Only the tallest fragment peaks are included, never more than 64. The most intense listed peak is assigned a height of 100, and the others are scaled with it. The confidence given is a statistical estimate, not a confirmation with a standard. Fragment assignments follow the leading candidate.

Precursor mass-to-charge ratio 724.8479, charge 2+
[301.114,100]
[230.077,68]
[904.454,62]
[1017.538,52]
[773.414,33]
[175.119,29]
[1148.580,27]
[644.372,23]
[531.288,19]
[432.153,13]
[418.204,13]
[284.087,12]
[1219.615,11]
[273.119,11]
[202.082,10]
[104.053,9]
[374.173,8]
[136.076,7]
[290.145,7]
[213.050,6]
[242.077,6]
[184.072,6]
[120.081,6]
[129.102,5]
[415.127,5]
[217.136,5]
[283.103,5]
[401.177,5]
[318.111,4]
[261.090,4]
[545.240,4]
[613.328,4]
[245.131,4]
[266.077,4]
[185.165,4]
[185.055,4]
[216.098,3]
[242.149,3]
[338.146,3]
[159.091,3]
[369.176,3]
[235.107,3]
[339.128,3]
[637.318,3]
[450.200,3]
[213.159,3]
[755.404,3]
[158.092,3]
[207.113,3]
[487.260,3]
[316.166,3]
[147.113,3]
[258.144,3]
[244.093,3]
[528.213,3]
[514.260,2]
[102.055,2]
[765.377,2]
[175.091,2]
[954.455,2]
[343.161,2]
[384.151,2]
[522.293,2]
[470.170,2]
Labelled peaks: imm(E) 102.055 | imm(M) 104.053 | y1-NH3 158.092 | y1 175.119 | a2 202.082 | b2-NH3 213.050 | int. QD-CO 216.098 | int. ML-CO 217.136 | b2 230.077 | int. LQ 242.149 | int. QD 244.093 | int. ML 245.131 | int. ME 261.090 | a3 273.119 | b3-H2O 283.103 | b3-NH3 284.087 | y2 290.145 | b3 301.114 | int. AML 316.166 | int. DAM 318.111 | int. LME 374.173 | y3-NH3 401.177 | b4-NH3 415.127 | y3 418.204 | b4 432.153 | int. LMEI 487.260 | y4-NH3 514.260 | b5-NH3 528.213 | y4 531.288 | b5 545.240 | y5 644.372 | y6-H2O 755.404 | y6 773.414 | y7 904.454 | y8 1017.538 | y9 1148.580 | y10 1219.615
Potential peptides:
1) NDAMLMEILQDR (very strong)
Modified residues: none
Chemical formula: C59H101N17O21S2
Precursor mass error: +0.9 ppm
From protein: Nuclear migration protein nudC (Dmel\CG31251, Q8IN95)

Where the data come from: Source organism: Drosophila melanogaster. Peptides were produced with trypsin as the protease. Instrument used: Q Exactive. Fragmentation used: HCD.